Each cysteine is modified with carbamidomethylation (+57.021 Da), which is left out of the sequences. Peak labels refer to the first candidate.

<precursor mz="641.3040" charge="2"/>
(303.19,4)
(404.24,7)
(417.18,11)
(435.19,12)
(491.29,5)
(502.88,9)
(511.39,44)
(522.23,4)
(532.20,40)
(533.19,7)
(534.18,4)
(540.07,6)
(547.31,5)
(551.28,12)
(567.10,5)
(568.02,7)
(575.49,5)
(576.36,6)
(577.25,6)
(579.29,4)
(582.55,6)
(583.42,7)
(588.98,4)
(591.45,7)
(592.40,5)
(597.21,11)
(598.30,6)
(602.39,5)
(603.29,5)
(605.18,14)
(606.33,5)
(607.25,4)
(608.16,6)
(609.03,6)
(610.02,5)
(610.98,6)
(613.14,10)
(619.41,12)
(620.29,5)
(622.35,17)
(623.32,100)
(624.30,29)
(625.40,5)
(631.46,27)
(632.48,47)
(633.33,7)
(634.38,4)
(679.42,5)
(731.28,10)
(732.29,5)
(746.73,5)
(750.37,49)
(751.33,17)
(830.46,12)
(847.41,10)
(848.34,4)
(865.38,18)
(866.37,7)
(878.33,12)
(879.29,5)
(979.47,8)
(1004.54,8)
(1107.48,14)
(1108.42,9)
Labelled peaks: 303.19 is y2 +QR, 404.24 is y3 +T, 551.28 is y4 +F, 679.42 is y5 +Q, 750.37 is y6 +A, 865.38 is y7 +D, 511.39 is y8++ +R, 417.18 is b3 +MER, 532.20 is b4 +D, 731.28 is b6 +AQ, 878.33 is b7 +F, 979.47 is b8 +T, 1107.48 is b9 +Q, 847.41 is y7-H2O, 1004.54 is y8-NH3, 632.48 is p-H2O++, 751.33 is y6 isotope, 866.37 is y7 isotope, 879.29 is b7 isotope, 1108.42 is b9 isotope
Top hit: MERDAQFTQR
Conf.: confident, 99%
Formula: C52H84N18O18S; Error: +0.2 ppm; Bond coverage: 8 of 9; Taxon: Rattus norvegicus; Observed mass: 1280.593 Da; Stretches of unproven order: M1-E2

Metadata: The sample was sourced from Rattus norvegicus. Sample conditions: strain: Brown Norway; material: retina. Protease used: trypsin. MS used: LTQ Orbitrap Velos. Fragment tolerance: 0.5 m/z.